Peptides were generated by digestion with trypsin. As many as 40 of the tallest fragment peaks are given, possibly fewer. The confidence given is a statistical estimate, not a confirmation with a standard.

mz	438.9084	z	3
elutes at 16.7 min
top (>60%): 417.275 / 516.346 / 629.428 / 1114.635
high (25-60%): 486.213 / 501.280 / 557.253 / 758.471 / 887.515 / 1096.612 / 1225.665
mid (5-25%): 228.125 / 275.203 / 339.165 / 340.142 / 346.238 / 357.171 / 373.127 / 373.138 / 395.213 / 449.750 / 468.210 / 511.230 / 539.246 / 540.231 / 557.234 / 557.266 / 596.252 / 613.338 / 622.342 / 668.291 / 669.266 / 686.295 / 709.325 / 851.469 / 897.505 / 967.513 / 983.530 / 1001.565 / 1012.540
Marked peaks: 275.203 -> y2; 346.238 -> y3; 417.275 -> y4; 516.346 -> y5; 629.428 -> y6; 758.471 -> y7; 887.515 -> y8; 1001.565 -> y9; 501.280 -> y9^2; 1114.635 -> y10; 622.342 -> y11^2; 557.253 -> b5; 686.295 -> b6; 1225.665 -> y11-H2O; 613.338 -> y11-H2O^2; 539.246 -> b5-H2O; 540.231 -> b5-NH3; 668.291 -> b6-H2O; 669.266 -> b6-NH3; 339.165 -> internal-ELN-H2O; 357.171 -> internal-ELN; 486.213 -> internal-ELNE
Proposed peptide: AELNEELVAAKK - 0.99
PTMs: none | Calculated monoisotopic mass: 1313.7191 Da | Precursor error: -11.9 ppm | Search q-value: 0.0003 | Order not fixed by the main ion series: none